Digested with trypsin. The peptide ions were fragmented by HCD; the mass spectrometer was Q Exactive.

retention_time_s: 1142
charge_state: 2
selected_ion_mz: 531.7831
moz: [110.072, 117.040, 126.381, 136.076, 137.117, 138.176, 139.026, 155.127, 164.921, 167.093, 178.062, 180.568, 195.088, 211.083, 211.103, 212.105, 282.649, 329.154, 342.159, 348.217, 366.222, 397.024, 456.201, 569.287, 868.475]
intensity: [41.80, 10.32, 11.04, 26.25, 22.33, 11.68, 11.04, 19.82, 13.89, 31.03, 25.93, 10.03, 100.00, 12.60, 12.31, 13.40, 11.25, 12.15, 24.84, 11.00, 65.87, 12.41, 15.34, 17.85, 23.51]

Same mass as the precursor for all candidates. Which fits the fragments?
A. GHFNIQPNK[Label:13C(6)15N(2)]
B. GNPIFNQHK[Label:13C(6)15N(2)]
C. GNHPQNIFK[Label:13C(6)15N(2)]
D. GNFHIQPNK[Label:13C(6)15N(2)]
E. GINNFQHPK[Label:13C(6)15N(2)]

Option A. How many b and y ions does each candidate match? 7 for A, 1 for B, 1 for C, 4 for D and 1 for E.

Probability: 99%
Assigned peaks:
110.07: immonium H
137.12: y1-18
155.13: y1
167.09: a2
195.09: b2
212.11: PN internal
342.16: b3
366.22: y3
456.20: b4
569.29: b5
868.48: y7